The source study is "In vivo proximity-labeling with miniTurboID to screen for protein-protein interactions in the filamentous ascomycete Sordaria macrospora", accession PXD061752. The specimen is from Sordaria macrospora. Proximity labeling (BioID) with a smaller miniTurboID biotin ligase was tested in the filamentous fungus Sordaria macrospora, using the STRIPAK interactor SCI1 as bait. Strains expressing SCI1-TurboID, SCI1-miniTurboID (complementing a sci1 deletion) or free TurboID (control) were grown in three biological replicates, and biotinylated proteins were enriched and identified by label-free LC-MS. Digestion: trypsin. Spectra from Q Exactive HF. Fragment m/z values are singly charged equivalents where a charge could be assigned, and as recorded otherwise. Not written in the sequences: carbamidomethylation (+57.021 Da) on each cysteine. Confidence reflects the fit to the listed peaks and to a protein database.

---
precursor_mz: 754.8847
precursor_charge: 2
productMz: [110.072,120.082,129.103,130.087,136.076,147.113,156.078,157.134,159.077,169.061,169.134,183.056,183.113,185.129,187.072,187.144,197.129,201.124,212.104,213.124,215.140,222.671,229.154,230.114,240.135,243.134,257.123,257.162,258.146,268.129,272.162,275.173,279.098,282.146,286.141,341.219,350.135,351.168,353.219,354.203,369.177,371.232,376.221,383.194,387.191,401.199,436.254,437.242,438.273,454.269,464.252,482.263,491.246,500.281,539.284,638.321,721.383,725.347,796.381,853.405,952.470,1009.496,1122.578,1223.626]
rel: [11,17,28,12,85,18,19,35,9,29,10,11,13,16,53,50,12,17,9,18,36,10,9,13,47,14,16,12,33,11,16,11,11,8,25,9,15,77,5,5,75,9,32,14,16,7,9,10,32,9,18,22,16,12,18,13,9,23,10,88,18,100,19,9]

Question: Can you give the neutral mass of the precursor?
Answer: 1507.755 Da, the result of (m/z minus 1.00728) times 2.

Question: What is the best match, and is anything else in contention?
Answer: EGVTLGVGASFDTQK
Estimated confidence: 99%

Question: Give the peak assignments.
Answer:
immonium F	120.082
y1-H2O	129.103
y1-NH3	130.087
y1	147.113
a2	159.077
b2-H2O	169.061
int(VT-H2O)	183.113
b2	187.072
int(TL-CO)	187.144
int(TL-H2O)	197.129
int(VT)	201.124
int(TQ-H2O)	212.104
int(TL)	215.140
int(TQ)	230.114
y2-H2O	257.162
a3	258.146
b3-H2O	268.129
int(TLG)	272.162
y2	275.173
b3	286.141
int(SFD)	350.135
b4-H2O	369.177
int(GVTL)	371.232
y3	376.221
b4	387.191
b5-H2O	482.263
y4	491.246
b5	500.281
b6-H2O	539.284
y5	638.321
y6	725.347
y7	796.381
y8	853.405
y9	952.470
y10	1009.496
y11	1122.578
y12	1223.626

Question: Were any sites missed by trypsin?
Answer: None were missed.